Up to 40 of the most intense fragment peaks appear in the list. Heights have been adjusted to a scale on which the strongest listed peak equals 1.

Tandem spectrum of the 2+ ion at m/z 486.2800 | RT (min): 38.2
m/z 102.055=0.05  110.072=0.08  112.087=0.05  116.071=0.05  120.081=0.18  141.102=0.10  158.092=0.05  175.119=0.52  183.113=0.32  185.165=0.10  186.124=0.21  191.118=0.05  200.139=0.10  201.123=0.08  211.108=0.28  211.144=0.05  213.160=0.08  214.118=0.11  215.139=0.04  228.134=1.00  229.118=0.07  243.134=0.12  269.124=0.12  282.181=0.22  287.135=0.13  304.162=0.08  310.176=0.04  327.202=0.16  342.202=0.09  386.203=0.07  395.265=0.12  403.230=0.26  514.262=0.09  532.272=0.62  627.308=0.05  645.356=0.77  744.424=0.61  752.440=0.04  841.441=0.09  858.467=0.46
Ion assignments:
102.055: immonium E
112.087: immonium R-NH3
158.092: y1-NH3
175.119: y1
185.165: int. VI-CO
186.124: int. NV-CO
200.139: a2
201.123: int. EV-CO
211.108: b2-NH3
213.160: int. VI
214.118: int. NV
215.139: int. IE-CO
228.134: b2
229.118: int. EV
243.134: int. IE
287.135: y2-NH3
304.162: y2
310.176: b3-NH3
327.202: b3
342.202: int. VIE
386.203: y3-NH3
403.230: y3
514.262: y4-H2O
532.272: y4
645.356: y5
744.424: y6
841.441: y7-NH3
858.467: y7
Ranking:
  INVIEVER - 0.99
Modified residues: none | Formula: C42H74N12O14 | Monoisotopic mass: 970.5447 Da | Intensity explained: 82% | Taxon: Synechococcus elongatus | Neutral mass: 970.545 Da | Stretches of unproven order: none

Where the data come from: The sample was taken from Synechococcus elongatus PCC 7942 = FACHB-805. Conditions of this sample: strain: PCC 7942; material: isolated thylakoid membranes; genotype: wild type; medium: BG11; treatment: growth light (40 µmol photons m-2 s-1); time: 14 days. The protease here was trypsin. The experiment used Q Exactive as its mass spectrometer.